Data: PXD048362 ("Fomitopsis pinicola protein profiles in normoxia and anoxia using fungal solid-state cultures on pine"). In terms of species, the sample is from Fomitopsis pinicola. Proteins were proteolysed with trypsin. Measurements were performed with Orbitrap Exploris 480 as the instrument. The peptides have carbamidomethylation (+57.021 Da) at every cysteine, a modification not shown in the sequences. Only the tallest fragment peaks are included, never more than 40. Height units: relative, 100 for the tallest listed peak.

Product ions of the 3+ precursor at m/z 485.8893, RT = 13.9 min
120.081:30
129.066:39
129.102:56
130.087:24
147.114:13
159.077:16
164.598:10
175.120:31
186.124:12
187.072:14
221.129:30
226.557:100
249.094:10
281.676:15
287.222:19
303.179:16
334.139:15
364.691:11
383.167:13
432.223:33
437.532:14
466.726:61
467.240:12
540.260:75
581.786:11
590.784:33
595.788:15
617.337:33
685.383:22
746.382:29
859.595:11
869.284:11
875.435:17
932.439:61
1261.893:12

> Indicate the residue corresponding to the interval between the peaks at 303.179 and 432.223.
With a residue mass of 129.043, glutamate (E) matches the gap of 129.044.

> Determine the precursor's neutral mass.
1454.646 Da = 3 × (m/z − 1.00728).

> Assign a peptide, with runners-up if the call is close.
GAM(ox)TFGEEGKEGAR
ID confidence: firm, 99%
Other possibilities: none

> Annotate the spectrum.
175.12 = y1; 303.18 = y3; 432.22 = y4; 617.34 = y6; 746.38 = y7; 932.44 = y9; 466.73 = y9^2; 540.26 = y10^2; 590.78 = y11^2; 129.07 = b2; 364.69 = y7-18^2; 581.79 = y11-18^2; 159.08 = int(GE-28); 186.12 = int(GK); 187.07 = int(GE); 334.14 = int(FGE); 120.08 = immonium F

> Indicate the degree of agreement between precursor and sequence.
Calculated m/z: 485.8893; error: +0.1 ppm.

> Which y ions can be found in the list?
y1, y3, y4, y6, y7, y9, y10 and y11.

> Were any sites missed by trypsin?
Yes, 1: after K10.

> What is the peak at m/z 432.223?
The peak at m/z 432.223 comes from y4, that is, the last 4 residues (EGAR), charge 1+.